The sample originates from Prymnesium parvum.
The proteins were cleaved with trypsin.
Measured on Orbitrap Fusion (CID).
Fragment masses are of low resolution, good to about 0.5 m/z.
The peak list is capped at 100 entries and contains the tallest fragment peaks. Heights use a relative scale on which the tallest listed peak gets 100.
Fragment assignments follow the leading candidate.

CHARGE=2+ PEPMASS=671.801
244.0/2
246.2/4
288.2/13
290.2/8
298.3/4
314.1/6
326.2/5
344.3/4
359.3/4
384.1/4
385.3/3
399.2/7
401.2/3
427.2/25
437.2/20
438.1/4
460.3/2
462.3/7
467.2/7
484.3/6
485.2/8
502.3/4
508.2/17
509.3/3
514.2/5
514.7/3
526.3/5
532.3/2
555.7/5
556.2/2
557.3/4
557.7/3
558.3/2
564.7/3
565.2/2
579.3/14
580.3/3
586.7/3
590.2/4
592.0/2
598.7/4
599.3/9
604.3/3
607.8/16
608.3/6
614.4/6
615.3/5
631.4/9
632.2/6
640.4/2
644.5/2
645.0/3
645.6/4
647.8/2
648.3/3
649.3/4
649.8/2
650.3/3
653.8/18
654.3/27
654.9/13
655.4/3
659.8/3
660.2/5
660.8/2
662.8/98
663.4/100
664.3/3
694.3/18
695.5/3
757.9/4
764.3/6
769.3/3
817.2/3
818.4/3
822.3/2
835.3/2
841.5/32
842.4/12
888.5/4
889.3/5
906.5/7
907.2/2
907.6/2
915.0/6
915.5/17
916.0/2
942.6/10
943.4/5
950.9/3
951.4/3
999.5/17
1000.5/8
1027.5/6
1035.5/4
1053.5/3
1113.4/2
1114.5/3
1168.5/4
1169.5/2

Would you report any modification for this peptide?
Negative.

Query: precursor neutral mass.
Applying (m/z − 1.00728) × 2 yields 1341.587 Da.

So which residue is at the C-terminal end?
Arginine (R).

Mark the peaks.
290.2 [y2], 437.2 [y3], 508.2 [y4], 579.3 [y5], 694.3 [y6], 841.5 [y7], 942.6 [y8], 999.5 [y9], 607.8 [y11^2], 344.3 [b4], 401.2 [b5], 502.3 [b6], 649.3 [b7], 764.3 [b8], 835.3 [b9], 906.5 [b10], 1053.5 [b11], 1168.5 [b12], 326.2 [b4-H2O], 484.3 [b6-H2O], 485.2 [b6-NH3], 631.4 [b7-H2O], 818.4 [b9-NH3], 888.5 [b10-H2O], 1035.5 [b11-H2O], 662.8 [precursor-H2O^2], 438.1 [y3 13C], 509.3 [y4 13C], 580.3 [y5 13C], 695.5 [y6 13C], 842.4 [y7 13C], 943.4 [y8 13C], 1000.5 [y9 13C], 1169.5 [b12 13C]

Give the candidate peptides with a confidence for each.
1. GATNGTFDAAFDR [very strong]

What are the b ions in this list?
b4, b5, b6, b7, b8, b9, b10, b11 and b12.

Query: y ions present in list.
y2, y3, y4, y5, y6, y7, y8, y9 and y11.

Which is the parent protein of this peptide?
Thiopurine S-methyltransferase (AB1Y20_019761, A0AB34JVJ3), residues 217 to 229.